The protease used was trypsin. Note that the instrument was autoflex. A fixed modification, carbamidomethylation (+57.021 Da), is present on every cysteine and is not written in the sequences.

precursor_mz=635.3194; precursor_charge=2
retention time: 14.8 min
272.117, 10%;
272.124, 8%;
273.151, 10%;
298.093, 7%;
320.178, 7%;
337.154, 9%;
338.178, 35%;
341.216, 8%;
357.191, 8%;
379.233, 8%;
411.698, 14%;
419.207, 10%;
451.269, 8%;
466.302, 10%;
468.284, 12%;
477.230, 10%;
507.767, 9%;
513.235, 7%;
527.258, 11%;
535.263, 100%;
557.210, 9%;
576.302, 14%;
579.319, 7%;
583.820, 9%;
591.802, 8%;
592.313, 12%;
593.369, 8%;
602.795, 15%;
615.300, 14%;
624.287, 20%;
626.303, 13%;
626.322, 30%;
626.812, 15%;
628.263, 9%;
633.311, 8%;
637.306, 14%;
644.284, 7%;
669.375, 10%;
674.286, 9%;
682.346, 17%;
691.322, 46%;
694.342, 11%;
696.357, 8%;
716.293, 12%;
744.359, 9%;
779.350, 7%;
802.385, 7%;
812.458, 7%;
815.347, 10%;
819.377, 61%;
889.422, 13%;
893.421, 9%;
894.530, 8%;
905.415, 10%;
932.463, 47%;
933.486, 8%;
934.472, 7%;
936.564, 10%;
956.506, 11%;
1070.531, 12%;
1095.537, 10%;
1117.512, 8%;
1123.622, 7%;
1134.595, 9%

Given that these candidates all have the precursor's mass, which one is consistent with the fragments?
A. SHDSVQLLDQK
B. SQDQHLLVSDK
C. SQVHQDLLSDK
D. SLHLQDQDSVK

Final answer: D, SLHLQDQDSVK. Totals of matched b and y ions: 1 for A, 1 for B, 1 for C and 10 for D.

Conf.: 99%
Peak identities:
- y6-H2O²⁺, 337.15
- b3, 338.18
- b7²⁺, 411.70
- b4, 451.27
- y9²⁺, 535.26
- y5, 576.30
- b5, 579.32
- y10²⁺, 591.80
- precursor-H2O²⁺, 626.32
- precursor-NH3²⁺, 626.81
- y6-NH3, 674.29
- y6, 691.32
- b6, 694.34
- y7, 819.38
- y8, 932.46